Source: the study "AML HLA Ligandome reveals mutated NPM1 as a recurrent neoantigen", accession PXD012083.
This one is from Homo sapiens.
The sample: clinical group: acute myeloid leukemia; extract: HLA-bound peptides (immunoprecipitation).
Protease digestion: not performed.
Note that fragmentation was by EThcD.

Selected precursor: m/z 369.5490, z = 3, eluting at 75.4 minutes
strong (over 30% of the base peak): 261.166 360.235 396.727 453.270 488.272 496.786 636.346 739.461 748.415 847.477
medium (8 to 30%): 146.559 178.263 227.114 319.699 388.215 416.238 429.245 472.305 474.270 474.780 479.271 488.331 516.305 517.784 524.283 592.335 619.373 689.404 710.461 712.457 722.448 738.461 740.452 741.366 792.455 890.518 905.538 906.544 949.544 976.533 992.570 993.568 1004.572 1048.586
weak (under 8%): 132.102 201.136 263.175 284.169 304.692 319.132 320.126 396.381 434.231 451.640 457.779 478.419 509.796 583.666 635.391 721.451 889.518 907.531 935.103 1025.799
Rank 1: SRVEFRLSL (very high)
Mods: none
Theoretical neutral mass: 1105.6244 Da
Share of listed intensity explained: 59%
Bonds covered: 7 of 8
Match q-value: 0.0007
From protein: 5-taurinomethyluridine-[tRNA] synthase subunit MTO1, mitochondrial (MTO1, Q9Y2Z2)
Location: 493-501
Protein's organism: Homo sapiens
Observed mass: 1105.625 Da
Order taken from the database: S1-R2
Fragment annotation: y1 at 132.102; b2-NH3 at 227.114; c2 at 261.166; c3 at 360.235; b6^2+ at 388.215; c6^2+ at 396.727; c7^2+ at 453.270; z4 at 472.305; b8-H2O^2+ at 479.271; b8^2+ at 488.272; c8^2+ at 496.786; z5 at 619.373; y5 at 635.391; c5 at 636.346; z6 at 748.415; c6 at 792.455; z7 at 847.477; c7 at 905.538; c7 13C at 906.544; c8 at 992.570